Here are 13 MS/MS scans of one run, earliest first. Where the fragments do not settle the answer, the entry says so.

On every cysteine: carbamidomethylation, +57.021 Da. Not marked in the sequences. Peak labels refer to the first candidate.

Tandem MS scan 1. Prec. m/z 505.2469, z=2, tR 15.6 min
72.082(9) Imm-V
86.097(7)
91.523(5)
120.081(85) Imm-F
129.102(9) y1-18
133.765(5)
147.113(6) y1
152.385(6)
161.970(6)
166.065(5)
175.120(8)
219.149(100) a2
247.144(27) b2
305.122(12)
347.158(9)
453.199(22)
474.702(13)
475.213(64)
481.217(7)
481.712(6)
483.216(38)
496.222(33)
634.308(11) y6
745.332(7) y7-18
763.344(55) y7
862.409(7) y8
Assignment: FVETEAGEK
Estimated probability: 80%

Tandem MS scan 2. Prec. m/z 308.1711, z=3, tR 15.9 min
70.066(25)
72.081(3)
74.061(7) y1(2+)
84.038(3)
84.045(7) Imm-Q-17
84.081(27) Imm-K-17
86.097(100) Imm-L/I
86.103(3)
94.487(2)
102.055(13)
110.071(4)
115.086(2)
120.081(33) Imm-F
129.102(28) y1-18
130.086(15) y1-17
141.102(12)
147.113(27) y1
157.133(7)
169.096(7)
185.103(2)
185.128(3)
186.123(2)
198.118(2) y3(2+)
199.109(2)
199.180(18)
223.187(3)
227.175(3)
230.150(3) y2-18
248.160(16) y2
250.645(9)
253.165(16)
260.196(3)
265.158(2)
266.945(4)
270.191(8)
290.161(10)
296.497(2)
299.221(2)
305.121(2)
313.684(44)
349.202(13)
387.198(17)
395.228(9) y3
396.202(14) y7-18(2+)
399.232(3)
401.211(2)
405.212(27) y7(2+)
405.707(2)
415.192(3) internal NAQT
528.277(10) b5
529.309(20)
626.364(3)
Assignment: LNAQTFTK
Estimated probability: 35%

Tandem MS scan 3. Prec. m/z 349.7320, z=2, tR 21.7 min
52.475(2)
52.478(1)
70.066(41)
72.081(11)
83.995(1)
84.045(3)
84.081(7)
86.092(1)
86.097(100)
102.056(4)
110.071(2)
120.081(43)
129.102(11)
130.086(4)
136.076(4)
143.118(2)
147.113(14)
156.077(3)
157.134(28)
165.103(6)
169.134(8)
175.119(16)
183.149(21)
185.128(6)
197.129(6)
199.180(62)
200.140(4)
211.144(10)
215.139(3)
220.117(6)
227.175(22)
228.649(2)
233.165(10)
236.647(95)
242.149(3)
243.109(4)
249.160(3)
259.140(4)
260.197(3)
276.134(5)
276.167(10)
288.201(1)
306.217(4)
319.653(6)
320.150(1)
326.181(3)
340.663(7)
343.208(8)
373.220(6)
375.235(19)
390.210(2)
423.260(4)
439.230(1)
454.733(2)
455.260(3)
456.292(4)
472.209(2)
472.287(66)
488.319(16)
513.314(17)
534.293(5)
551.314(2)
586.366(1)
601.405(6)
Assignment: no confident match

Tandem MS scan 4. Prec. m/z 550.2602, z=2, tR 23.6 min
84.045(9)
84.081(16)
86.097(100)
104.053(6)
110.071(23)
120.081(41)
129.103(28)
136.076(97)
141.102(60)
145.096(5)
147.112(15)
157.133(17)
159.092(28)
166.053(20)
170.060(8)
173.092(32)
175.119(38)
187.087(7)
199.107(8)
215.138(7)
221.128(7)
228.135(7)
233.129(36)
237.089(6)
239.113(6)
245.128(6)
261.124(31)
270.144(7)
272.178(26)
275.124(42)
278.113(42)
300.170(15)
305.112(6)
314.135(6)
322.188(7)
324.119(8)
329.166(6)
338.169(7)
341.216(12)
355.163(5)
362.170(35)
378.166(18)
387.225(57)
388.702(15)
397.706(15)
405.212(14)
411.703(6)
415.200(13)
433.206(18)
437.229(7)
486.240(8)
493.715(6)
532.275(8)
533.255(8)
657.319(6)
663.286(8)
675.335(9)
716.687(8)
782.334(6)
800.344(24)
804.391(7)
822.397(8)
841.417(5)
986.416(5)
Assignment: unassigned

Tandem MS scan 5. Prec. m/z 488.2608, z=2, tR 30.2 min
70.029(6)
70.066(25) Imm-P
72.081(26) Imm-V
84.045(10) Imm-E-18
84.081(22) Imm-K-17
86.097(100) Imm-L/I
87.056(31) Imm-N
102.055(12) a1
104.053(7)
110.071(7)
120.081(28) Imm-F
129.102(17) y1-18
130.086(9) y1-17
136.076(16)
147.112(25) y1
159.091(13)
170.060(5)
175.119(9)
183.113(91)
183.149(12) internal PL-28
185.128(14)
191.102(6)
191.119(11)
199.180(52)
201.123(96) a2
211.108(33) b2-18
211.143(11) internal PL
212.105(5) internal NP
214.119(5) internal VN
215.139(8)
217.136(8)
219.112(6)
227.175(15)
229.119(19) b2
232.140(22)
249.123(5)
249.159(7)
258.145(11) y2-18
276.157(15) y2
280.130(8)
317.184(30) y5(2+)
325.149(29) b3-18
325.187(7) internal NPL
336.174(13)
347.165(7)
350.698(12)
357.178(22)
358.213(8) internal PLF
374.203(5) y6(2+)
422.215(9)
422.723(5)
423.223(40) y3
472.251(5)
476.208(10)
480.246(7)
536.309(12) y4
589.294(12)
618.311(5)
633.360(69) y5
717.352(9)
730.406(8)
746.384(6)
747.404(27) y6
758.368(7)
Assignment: EVNPLFEK
Estimated probability: 95%
Explained intensity: 62%
Backbone bonds with an ion: 6 of 7

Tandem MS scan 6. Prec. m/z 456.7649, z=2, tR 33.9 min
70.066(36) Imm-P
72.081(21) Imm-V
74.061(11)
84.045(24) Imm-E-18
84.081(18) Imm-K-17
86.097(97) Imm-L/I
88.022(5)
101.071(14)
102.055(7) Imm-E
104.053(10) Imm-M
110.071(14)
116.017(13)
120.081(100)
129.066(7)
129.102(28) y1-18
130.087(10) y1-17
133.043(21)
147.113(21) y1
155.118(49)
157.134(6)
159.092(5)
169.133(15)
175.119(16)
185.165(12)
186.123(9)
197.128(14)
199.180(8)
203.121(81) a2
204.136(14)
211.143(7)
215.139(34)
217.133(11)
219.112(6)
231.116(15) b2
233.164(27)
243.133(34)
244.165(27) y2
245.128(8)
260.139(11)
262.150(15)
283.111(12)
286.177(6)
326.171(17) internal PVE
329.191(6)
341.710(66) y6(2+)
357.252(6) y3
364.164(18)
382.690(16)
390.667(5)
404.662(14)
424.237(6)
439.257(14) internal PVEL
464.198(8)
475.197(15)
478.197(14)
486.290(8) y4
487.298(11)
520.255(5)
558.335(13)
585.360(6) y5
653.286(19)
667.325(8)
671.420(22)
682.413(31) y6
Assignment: VMPVELPK
Estimated probability: 90%
Explained intensity: 44%
Backbone bonds with an ion: 6 of 7

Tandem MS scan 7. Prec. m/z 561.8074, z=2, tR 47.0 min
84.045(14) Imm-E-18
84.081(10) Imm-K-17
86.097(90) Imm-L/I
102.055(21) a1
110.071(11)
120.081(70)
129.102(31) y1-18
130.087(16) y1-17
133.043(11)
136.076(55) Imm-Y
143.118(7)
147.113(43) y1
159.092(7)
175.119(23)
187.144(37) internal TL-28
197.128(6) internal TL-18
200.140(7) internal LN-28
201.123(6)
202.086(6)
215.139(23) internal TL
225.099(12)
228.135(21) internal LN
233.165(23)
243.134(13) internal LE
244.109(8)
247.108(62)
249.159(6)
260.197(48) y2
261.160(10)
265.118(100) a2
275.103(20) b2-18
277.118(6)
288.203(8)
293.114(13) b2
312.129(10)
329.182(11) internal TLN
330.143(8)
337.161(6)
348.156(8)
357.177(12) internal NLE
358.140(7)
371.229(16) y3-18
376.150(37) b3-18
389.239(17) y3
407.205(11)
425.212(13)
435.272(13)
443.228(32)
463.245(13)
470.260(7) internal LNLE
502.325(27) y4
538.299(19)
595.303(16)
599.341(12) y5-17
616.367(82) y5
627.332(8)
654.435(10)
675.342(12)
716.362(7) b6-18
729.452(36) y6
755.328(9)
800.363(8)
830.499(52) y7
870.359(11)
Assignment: EYTLNLELK
Estimated probability: 99%
Explained intensity: 64%
Backbone bonds with an ion: 7 of 8
Another precursor seems to contribute: SHSIIFEDCCFLR/3 at m/z 561.93, with 175.119 y1, 225.099 b2, 288.203 y2, 312.129 b3, 425.212 b4, 435.272 y3, 538.299 b5, 595.303 y4, 755.328 y5, 870.359 y6

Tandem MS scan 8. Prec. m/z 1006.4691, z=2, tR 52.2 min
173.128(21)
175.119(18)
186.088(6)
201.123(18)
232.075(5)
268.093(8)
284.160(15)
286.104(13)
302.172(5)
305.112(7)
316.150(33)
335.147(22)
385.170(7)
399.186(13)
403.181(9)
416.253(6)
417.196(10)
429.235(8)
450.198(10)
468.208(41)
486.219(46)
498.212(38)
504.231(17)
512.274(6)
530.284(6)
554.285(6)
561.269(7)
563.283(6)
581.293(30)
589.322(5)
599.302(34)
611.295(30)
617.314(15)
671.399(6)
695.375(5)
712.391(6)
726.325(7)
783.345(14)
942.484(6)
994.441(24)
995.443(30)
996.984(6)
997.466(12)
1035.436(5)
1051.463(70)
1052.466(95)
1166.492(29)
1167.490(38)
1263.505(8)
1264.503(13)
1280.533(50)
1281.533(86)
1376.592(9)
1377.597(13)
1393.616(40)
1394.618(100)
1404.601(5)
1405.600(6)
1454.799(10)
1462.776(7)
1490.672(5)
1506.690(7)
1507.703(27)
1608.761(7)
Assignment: unknown

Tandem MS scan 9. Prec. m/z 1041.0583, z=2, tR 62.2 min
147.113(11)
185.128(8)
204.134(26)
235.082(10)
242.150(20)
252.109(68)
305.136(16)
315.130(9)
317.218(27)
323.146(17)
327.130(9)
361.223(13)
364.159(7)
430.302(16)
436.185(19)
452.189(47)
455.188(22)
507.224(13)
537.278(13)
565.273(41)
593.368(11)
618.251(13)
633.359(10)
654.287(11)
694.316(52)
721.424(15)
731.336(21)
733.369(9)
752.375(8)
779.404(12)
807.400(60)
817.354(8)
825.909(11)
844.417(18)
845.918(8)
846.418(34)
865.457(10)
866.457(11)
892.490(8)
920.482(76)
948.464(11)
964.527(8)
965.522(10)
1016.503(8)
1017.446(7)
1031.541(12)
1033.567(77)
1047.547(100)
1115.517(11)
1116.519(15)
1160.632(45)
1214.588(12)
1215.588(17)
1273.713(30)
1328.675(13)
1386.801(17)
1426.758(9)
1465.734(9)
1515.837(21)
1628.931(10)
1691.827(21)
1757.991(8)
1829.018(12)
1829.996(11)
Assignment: unknown
Seems to contain ions of: HNAEIEIILPNDQYLLGK/2 at m/z 1040.56, with 147.113 y1, 204.134 y2, 252.109 b2, 317.218 y3, 323.146 b3, 430.302 y4, 452.189 b4, 565.273 b5, 593.368 y5, 694.316 b6, 721.424 y6, 807.400 b7, 920.482 b8, 1033.567 b9, 1047.547 y9, 1160.632 y10, 1273.713 y11, 1386.801 y12, 1515.837 y13, 1628.931 y14

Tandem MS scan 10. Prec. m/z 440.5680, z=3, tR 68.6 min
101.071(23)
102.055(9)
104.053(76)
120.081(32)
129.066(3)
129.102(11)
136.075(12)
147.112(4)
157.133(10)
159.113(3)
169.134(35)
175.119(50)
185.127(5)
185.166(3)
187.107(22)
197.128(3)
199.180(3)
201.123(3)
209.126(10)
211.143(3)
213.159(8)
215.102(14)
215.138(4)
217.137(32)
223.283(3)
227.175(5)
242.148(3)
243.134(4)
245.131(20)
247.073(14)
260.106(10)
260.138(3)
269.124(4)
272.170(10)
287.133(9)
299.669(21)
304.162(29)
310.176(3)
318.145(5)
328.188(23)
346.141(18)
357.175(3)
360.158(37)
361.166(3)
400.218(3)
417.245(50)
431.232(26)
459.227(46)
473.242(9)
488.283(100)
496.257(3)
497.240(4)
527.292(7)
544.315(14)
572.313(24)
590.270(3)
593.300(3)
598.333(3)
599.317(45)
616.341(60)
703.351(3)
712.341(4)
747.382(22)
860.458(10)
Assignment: unknown

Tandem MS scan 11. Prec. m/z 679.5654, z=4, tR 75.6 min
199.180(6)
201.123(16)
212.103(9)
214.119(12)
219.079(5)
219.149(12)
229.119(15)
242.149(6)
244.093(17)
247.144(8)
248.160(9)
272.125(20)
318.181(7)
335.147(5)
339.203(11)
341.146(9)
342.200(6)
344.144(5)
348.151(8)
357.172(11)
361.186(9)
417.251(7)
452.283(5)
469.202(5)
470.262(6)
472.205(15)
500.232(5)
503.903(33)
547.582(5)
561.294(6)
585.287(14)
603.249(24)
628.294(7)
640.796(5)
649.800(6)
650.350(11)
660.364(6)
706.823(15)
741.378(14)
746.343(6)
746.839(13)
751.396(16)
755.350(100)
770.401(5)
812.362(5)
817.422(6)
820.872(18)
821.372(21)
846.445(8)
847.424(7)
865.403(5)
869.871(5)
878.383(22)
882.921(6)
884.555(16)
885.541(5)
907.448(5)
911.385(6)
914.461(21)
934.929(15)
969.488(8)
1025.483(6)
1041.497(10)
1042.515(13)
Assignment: no confident match

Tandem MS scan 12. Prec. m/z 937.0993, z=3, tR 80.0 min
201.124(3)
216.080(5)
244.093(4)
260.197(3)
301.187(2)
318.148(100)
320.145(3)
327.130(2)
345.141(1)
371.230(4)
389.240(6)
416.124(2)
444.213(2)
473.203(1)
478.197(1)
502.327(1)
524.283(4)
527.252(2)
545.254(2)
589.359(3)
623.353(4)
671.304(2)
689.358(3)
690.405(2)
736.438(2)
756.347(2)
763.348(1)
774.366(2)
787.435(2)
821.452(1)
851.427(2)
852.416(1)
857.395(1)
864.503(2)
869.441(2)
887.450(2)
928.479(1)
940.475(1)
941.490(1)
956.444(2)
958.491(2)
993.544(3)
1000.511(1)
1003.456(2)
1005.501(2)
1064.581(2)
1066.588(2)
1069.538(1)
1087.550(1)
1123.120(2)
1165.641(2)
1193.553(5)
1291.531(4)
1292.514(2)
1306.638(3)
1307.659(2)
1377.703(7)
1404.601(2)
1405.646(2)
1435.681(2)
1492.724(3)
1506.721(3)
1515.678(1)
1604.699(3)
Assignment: none found

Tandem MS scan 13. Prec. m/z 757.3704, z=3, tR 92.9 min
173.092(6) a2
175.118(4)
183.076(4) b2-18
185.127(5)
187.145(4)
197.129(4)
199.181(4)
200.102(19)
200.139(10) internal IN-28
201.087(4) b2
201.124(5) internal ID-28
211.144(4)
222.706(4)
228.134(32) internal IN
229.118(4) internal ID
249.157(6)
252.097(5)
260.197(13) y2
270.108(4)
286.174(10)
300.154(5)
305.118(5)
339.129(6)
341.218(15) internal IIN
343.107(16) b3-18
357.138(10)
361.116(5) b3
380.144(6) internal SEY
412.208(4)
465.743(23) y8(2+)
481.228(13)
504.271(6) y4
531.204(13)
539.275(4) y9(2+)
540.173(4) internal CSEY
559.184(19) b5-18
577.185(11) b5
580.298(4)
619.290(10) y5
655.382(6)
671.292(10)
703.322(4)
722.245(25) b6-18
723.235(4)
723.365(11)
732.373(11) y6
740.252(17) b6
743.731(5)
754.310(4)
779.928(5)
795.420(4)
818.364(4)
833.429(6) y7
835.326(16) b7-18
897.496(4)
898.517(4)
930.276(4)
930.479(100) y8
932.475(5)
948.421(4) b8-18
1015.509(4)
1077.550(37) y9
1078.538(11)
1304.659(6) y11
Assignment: [Acetyl]-GTCSEYIINIFPTIDEDLK
Estimated probability: 99%
Explained intensity: 65%
Backbone bonds with an ion: 12 of 18

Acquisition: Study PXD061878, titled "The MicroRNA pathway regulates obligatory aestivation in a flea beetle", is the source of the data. The sample was taken from Psylliodes chrysocephalus. The sample: material: whole body, adult females (pool of 4). Protease: trypsin. The instrument in this experiment was Q Exactive; ions were fragmented by HCD.